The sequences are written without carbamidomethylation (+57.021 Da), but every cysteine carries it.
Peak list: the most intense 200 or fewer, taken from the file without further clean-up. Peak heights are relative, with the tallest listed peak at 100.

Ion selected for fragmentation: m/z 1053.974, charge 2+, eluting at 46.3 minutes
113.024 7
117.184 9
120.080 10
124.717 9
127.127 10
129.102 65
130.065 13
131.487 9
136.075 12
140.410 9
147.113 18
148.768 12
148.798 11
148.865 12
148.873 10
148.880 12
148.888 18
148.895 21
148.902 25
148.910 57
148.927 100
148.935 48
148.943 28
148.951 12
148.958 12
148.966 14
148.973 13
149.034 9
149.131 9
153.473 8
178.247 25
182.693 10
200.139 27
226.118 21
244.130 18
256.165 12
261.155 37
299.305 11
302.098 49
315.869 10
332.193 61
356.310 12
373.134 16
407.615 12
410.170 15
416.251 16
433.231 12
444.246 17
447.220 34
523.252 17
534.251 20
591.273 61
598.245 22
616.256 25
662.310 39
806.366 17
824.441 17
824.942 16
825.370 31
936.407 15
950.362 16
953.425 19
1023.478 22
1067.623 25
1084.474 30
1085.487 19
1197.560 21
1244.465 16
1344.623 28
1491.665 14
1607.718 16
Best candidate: DGEAKDFFLMQYAGSN[+0.9840]ANK
Posterior probability: 0.99
Other possibilities: none in contention
Mods: deamidation on N16
Elemental formula: C92H135N23O32S
Calculated monoisotopic mass: 2105.9364 Da
Share of listed intensity explained: 47%
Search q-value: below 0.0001
Fragment matches: y(1) at 147.113, y(2) at 261.155, y(3) at 332.193, y(4) at 447.220, y(5) at 534.251, y(6) at 591.273, y(7) at 662.310, y(8) at 825.370, y(9) at 953.425, y(10) at 1084.474, y(11) at 1197.560, y(12) at 1344.623, b(3) at 302.098, b(4) at 373.134, b(6) at 616.256, b(9) at 1023.478, y(1)-18 at 129.102, y(2)-17 at 244.130, y(9)-17 at 936.407, b(6)-18 at 598.245, int AK at 200.139, int DFF at 410.170, int DFFL at 523.252, Imm-F at 120.080, Imm-Y at 136.075

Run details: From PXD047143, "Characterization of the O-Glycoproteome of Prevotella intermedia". Organism: Prevotella intermedia ATCC 25611 = DSM 20706. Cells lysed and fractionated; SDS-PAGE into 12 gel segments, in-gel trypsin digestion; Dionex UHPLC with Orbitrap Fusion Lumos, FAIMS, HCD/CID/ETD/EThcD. Sample details: strain: ATCC 25611. Digested with trypsin. MS used: Orbitrap Fusion Lumos.